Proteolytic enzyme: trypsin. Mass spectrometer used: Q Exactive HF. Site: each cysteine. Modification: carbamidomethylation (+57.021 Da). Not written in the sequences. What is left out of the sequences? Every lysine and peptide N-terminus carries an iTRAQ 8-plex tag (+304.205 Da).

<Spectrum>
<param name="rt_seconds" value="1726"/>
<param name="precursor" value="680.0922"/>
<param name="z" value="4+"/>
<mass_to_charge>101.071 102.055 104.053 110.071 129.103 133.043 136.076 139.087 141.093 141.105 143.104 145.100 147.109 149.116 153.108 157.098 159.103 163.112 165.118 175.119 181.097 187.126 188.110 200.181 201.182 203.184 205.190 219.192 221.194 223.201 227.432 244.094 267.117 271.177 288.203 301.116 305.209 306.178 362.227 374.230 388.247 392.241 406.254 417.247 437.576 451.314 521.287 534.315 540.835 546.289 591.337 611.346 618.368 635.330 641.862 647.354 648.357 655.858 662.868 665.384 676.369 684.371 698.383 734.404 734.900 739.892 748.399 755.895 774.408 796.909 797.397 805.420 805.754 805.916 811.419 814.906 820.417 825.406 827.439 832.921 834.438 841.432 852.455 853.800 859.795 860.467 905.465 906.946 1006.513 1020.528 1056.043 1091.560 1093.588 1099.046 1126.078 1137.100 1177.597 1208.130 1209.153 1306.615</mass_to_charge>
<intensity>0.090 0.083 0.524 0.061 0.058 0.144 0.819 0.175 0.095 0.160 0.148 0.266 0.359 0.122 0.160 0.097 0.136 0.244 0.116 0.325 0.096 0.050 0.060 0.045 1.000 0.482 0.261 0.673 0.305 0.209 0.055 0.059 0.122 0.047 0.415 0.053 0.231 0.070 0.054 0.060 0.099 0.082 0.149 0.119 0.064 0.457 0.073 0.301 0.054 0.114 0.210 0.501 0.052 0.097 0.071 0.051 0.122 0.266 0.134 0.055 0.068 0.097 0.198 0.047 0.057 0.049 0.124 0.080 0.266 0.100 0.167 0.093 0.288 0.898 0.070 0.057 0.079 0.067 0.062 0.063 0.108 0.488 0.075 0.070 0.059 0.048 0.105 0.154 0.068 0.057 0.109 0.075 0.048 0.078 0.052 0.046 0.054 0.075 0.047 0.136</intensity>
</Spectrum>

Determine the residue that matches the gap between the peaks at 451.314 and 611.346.
The residue matching the gap of 160.032 is cysteine (C) with carbamidomethylation, residue mass 160.031.

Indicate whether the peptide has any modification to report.
Modifications to report: none.

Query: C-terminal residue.
K = lysine.

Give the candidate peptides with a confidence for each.
SENKNEGQDAMMYCK
How sure: very strong, 99%

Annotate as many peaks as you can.
immonium Q = 101.07, immonium E = 102.06, immonium M = 104.05, immonium C(cam) = 133.04, immonium Y = 136.08, int NEG = 301.12, tag ion = 305.21, y2^2 = 306.18, b1 = 392.24, y1 = 451.31, b2 = 521.29, b4^2 = 534.32, b5^2 = 591.34, y2 = 611.35, b3 = 635.33, b6-NH3^2 = 647.35, b6^2 = 655.86, b7^2 = 684.37, b8-NH3^2 = 739.89, b8^2 = 748.40, y3 = 774.41, b9-H2O^2 = 796.91, b9-NH3^2 = 797.40, b9^2 = 805.92, b10-NH3^2 = 832.92, b10^2 = 841.43, y4 = 905.47, b11^2 = 906.95, y13^2 = 1099.05